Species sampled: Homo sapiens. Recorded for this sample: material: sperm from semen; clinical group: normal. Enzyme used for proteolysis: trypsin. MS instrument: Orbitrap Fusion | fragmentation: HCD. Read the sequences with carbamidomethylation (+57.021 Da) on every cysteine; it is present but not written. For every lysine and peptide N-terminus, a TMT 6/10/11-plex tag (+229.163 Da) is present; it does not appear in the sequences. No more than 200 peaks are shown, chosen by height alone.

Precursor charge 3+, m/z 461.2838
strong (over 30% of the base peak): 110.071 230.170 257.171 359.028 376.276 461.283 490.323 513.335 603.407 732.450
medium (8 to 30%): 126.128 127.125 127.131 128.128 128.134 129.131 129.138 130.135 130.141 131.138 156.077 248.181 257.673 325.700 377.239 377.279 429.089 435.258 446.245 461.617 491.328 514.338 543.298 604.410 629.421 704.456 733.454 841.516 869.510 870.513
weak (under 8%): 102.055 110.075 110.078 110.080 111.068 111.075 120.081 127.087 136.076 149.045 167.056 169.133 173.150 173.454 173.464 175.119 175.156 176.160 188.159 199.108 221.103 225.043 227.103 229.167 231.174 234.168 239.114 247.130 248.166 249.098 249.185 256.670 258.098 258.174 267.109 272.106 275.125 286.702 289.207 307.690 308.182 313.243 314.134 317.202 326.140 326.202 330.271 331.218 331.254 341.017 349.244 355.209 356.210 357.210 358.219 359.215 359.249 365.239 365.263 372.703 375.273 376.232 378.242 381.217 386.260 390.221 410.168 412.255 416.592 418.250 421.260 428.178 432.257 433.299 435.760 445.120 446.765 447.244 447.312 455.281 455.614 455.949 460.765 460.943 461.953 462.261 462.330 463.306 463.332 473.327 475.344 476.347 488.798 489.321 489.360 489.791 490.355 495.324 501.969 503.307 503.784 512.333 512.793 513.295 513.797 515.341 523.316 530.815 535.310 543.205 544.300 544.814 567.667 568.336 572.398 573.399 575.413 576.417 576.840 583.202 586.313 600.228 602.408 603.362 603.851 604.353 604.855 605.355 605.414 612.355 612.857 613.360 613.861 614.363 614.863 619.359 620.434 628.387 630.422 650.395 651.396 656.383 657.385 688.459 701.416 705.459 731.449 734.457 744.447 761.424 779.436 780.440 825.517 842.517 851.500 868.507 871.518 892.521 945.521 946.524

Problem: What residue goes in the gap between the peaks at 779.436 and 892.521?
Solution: Measured gap 113.085 versus residue mass 113.084: a match to leucine or isoleucine (L/I).

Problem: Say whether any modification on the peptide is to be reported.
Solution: None.

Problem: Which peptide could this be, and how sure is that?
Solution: FLLEHHK (confident)

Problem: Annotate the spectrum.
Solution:
y1: 376.276
y2: 513.335
y2 2+: 257.171
y3: 650.395
y3 2+: 325.700
y4: 779.436
y4 2+: 390.221
y5: 892.521
y5 2+: 446.765
y6 2+: 503.307
b1: 377.239
b2: 490.323
b3: 603.407
b4: 732.450
b5: 869.510
b5 2+: 435.258
b6 2+: 503.784
y1-NH3: 359.249
y2-H2O: 495.324
y4-H2O: 761.424
y4-H2O 2+: 381.217
b5-H2O: 851.500
a1: 349.244
a3: 575.413
a4: 704.456
a5: 841.516
prec-H2O 3+: 455.281
prec 3+: 461.283
internal EH-CO: 239.114
internal HH-CO: 247.130
internal EH-H2O: 249.098
internal EH: 267.109
internal HH: 275.125
immonium E: 102.055
immonium H: 110.071
immonium F: 120.081
tag ion: 230.170
reporter: 126.128
reporter: 127.125
reporter: 127.131
reporter: 128.128
reporter: 128.134
reporter: 129.131
reporter: 129.138
reporter: 130.135
reporter: 130.141
reporter: 131.138
tag ion iso1: 231.174
y2 2+ iso1: 257.673
y2 2+ iso2: 258.174
y3 2+ iso1: 326.202
y1 iso1: 377.279
b1 iso1: 378.242
b5 2+ iso1: 435.760
prec-H2O 3+ iso1: 455.614
prec-H2O 3+ iso2: 455.949
prec 3+ iso1: 461.617
prec 3+ iso2: 461.953
b2 iso1: 491.328
y2 iso1: 514.338
y2 iso2: 515.341
a3 iso1: 576.417
b3 iso1: 604.410
b3 iso2: 605.414
y3 iso1: 651.396
a4 iso1: 705.459
b4 iso1: 733.454
b4 iso2: 734.457
y4 iso1: 780.440
a5 iso1: 842.517
b5 iso1: 870.513
b5 iso2: 871.518

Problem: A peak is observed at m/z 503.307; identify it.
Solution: Identity of m/z 503.307: y6 2+ - the last 6 residues (LLEHHK), charge 2+.